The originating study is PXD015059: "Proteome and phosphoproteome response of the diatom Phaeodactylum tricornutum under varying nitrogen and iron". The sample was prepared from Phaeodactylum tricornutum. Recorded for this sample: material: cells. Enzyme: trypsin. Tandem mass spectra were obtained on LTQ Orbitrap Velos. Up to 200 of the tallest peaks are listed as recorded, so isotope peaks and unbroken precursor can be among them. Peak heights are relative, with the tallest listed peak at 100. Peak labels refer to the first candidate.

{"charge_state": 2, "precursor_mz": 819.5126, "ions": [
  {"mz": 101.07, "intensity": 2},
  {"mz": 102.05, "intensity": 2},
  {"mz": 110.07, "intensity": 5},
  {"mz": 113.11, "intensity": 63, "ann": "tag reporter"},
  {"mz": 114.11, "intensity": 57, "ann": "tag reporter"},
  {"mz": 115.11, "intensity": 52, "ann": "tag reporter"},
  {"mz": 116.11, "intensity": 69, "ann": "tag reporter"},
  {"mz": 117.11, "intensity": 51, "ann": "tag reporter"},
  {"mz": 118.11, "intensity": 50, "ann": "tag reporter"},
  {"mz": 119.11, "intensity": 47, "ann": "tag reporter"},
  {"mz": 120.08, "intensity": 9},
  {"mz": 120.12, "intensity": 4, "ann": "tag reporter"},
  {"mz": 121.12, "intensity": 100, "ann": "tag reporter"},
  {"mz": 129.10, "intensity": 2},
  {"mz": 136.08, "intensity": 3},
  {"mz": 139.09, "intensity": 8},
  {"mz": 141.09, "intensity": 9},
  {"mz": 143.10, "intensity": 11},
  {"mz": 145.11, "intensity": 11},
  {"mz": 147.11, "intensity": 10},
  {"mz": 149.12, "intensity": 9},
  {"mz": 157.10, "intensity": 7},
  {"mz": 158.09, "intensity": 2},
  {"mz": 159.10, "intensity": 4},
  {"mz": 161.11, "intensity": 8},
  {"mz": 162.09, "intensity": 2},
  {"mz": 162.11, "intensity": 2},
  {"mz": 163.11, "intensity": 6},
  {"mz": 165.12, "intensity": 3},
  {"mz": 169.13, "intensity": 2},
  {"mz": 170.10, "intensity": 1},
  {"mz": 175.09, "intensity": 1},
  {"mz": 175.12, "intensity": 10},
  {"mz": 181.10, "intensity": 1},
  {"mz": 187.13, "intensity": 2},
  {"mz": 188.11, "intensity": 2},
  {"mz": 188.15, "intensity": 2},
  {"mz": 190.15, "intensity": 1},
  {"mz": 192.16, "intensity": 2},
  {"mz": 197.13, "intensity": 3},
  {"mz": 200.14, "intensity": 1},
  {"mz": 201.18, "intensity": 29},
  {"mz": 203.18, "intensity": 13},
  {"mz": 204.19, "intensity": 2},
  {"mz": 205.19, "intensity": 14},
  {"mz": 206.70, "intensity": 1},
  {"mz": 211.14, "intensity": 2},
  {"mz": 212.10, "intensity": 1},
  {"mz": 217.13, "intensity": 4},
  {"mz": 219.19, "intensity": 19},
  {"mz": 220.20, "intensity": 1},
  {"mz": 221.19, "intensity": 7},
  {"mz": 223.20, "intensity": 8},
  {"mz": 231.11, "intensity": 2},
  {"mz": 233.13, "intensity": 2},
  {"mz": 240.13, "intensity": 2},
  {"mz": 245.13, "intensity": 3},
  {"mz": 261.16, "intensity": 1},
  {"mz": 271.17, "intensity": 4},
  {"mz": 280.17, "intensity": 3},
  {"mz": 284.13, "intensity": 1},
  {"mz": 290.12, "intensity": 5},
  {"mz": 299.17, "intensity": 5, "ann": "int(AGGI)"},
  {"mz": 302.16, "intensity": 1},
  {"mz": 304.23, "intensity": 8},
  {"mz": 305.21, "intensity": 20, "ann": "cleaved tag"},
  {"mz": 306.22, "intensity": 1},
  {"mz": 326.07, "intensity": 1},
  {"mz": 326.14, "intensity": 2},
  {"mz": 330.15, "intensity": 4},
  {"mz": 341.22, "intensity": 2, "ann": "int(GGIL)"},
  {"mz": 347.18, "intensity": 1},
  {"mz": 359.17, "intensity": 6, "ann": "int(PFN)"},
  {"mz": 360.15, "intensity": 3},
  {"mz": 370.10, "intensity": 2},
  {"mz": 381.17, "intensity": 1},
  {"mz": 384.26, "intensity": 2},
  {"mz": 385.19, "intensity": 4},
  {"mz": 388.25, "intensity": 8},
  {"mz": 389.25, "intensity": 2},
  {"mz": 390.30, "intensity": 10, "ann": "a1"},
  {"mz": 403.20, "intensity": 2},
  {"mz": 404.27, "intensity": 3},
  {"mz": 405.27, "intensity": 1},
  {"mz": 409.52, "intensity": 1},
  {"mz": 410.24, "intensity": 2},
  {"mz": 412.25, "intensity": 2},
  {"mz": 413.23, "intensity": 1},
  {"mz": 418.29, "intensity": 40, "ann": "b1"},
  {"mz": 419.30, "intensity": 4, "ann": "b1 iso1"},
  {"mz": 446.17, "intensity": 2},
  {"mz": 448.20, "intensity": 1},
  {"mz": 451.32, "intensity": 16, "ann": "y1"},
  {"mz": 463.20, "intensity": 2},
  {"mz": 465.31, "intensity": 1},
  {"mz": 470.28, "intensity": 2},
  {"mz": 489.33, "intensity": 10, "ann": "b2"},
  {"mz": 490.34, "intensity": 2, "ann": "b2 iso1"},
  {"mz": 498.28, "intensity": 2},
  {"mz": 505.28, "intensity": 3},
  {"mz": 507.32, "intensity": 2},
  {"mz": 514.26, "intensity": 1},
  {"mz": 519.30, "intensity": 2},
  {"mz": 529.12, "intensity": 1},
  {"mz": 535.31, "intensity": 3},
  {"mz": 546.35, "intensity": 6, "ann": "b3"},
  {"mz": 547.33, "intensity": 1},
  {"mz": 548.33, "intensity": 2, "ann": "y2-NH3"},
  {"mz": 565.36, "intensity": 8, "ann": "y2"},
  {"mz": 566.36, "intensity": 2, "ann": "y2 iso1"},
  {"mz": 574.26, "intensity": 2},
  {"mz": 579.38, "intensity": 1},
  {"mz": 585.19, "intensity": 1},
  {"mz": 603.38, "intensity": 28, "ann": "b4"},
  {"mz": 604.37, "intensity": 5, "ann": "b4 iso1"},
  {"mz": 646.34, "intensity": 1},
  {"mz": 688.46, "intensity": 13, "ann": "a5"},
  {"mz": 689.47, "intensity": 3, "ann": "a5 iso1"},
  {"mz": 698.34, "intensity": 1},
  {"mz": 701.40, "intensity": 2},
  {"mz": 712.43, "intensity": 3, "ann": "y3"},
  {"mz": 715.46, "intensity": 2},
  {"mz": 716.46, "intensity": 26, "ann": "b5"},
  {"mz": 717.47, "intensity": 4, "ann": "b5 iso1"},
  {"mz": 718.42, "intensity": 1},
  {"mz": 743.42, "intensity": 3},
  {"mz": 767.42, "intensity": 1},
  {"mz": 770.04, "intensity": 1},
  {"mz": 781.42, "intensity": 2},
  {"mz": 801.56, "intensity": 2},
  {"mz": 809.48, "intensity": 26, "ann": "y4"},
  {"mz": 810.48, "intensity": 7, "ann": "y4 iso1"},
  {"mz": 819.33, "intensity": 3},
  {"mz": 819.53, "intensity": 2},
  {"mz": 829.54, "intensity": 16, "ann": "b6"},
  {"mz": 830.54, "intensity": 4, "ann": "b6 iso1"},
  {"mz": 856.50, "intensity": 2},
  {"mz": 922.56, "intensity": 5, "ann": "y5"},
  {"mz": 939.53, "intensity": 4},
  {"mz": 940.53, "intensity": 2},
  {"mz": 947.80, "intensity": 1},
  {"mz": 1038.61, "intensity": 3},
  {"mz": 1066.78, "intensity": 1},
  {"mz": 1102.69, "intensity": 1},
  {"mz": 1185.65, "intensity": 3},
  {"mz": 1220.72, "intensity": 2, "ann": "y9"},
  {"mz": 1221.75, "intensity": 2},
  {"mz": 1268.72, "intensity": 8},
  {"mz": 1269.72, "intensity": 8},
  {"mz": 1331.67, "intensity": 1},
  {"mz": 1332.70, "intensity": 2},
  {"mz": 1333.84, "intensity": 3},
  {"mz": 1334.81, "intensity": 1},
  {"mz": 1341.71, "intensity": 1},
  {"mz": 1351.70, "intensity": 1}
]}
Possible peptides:
1. (+304.21)-IAGGILPFNK(+304.21), probability 99%
Mods: an iTRAQ 8-plex tag on the N-terminus and an iTRAQ 8-plex tag on K10; Calculated monoisotopic mass: 1637.0126 Da; Precursor mass error: -1.2 ppm; Share of listed intensity explained: 65%; Cleavages seen: 9 of 9; Source protein: Carbamoyl phosphate synthase arginine-specific large chain (PHATRDRAFT_24195, B7GEG8); Organism: Phaeodactylum tricornutum; Measured neutral mass: 1637.011 Da